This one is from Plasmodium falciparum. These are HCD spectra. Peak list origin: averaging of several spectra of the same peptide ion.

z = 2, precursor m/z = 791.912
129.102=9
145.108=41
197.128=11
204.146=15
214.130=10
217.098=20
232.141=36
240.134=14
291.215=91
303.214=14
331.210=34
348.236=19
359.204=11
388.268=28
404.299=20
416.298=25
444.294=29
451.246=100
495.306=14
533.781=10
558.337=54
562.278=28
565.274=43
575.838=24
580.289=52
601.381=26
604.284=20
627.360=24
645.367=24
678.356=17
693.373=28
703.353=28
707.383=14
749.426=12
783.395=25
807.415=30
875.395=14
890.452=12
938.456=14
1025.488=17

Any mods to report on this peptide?
Yes, modified as follows: an iTRAQ 4-plex tag on the N-terminus, carbamidomethylation on C10 and an iTRAQ 4-plex tag on K11.

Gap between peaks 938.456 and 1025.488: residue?
The gap equals 87.032 and corresponds to serine (S), which has a residue mass of 87.032.

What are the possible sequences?
(itraq4)-SVLNSMNLEC(cam)K(itraq4) 99%

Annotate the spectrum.
mz,ion
145.108,intact tag
204.146,a(1)
232.141,b(1)
291.215,y(1)
303.214,a(2)
331.210,b(2)
416.298,a(3)
444.294,b(3)
451.246,y(2)
558.337,b(4)
562.278,y(3)-H2O
580.289,y(3)
627.360,b(5)-H2O
645.367,b(5)
693.373,y(4)
783.395,p-NH3^2
807.415,y(5)
890.452,b(7)
938.456,y(6)
1025.488,y(7)